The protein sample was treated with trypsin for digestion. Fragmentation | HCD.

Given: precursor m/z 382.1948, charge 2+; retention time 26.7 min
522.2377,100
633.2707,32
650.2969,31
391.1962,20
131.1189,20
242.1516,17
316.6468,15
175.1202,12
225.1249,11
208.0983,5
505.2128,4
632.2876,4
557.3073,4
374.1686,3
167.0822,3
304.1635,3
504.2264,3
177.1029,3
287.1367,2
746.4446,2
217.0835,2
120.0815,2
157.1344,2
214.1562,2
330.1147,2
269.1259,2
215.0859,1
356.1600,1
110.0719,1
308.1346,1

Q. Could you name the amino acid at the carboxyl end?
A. It is arginine (R).

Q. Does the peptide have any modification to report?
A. No, there is none to report.

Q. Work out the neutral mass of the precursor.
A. Applying (m/z − 1.00728) × 2 yields 762.375 Da.

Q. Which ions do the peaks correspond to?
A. 175.1202 y1, 304.1635 y2, 391.1962 y3, 522.2377 y4, 650.2969 y5, 242.1516 b2, 287.1367 y2-NH3, 374.1686 y3-NH3, 504.2264 y4-H2O, 505.2128 y4-NH3, 632.2876 y5-H2O, 633.2707 y5-NH3, 316.6468 y5-H2O++, 225.1249 b2-NH3, 214.1562 a2, 217.0835 internal SE

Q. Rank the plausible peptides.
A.
* LQMSER	0.99

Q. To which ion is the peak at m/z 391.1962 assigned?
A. The signal at m/z 391.1962 corresponds to y3, namely the last 3 residues (SER), charge 1+.

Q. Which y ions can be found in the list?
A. y1, y2, y3, y4 and y5.

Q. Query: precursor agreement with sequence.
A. The computed m/z is 382.1920; the error is therefore +7.4 ppm.

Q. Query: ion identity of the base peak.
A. The ion at m/z 522.2377 is y4, corresponding to the last 4 residues (MSER), charge 1+.